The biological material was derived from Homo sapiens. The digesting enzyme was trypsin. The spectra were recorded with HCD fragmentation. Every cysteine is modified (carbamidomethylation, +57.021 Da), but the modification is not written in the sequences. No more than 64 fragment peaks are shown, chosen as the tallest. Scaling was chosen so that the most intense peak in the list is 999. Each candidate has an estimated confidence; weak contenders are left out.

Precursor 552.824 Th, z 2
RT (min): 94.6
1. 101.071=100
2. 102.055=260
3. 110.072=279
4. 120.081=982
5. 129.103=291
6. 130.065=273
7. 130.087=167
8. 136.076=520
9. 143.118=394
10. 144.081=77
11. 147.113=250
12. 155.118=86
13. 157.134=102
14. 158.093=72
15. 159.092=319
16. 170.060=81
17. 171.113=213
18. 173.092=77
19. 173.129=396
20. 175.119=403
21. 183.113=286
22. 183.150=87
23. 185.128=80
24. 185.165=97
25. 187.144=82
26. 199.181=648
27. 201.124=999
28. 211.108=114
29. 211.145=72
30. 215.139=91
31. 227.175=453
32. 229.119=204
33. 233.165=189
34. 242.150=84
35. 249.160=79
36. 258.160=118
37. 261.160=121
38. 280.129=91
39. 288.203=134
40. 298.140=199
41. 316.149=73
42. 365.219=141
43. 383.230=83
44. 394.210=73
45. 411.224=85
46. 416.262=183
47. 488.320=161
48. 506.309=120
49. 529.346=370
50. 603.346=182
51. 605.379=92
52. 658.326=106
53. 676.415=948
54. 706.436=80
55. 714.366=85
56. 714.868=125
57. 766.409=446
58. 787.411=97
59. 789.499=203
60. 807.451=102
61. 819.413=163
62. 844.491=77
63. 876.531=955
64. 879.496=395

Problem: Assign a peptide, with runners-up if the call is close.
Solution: EVSIFLQLR
Confidence in the match: secure, 99%

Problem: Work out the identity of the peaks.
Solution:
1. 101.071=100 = imm Q
2. 102.055=260 = a1
3. 110.072=279 = unassigned
4. 120.081=982 = imm F
5. 129.103=291 = unassigned
6. 130.065=273 = unassigned
7. 130.087=167 = unassigned
8. 136.076=520 = unassigned
9. 143.118=394 = unassigned
10. 144.081=77 = unassigned
11. 147.113=250 = unassigned
12. 155.118=86 = unassigned
13. 157.134=102 = unassigned
14. 158.093=72 = y1-NH3
15. 159.092=319 = unassigned
16. 170.060=81 = unassigned
17. 171.113=213 = unassigned
18. 173.092=77 = unassigned
19. 173.129=396 = unassigned
20. 175.119=403 = y1
21. 183.113=286 = unassigned
22. 183.150=87 = unassigned
23. 185.128=80 = unassigned
24. 185.165=97 = unassigned
25. 187.144=82 = unassigned
26. 199.181=648 = unassigned
27. 201.124=999 = a2
28. 211.108=114 = b2-H2O
29. 211.145=72 = unassigned
30. 215.139=91 = unassigned
31. 227.175=453 = unassigned
32. 229.119=204 = b2
33. 233.165=189 = IF-CO internal
34. 242.150=84 = LQ internal
35. 249.160=79 = unassigned
36. 258.160=118 = unassigned
37. 261.160=121 = IF internal
38. 280.129=91 = unassigned
39. 288.203=134 = y2
40. 298.140=199 = b3-H2O
41. 316.149=73 = b3
42. 365.219=141 = unassigned
43. 383.230=83 = unassigned
44. 394.210=73 = unassigned
45. 411.224=85 = b4-H2O
46. 416.262=183 = y3
47. 488.320=161 = unassigned
48. 506.309=120 = unassigned
49. 529.346=370 = y4
50. 603.346=182 = unassigned
51. 605.379=92 = unassigned
52. 658.326=106 = unassigned
53. 676.415=948 = y5
54. 706.436=80 = unassigned
55. 714.366=85 = unassigned
56. 714.868=125 = unassigned
57. 766.409=446 = unassigned
58. 787.411=97 = unassigned
59. 789.499=203 = y6
60. 807.451=102 = unassigned
61. 819.413=163 = unassigned
62. 844.491=77 = unassigned
63. 876.531=955 = y7
64. 879.496=395 = unassigned

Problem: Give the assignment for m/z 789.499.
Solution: m/z 789.499: y6, the last 6 residues (IFLQLR), charge 1+.

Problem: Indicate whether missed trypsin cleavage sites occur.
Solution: Missed cleavages: none.

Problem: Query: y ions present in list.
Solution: y1, y2, y3, y4, y5, y6 and y7.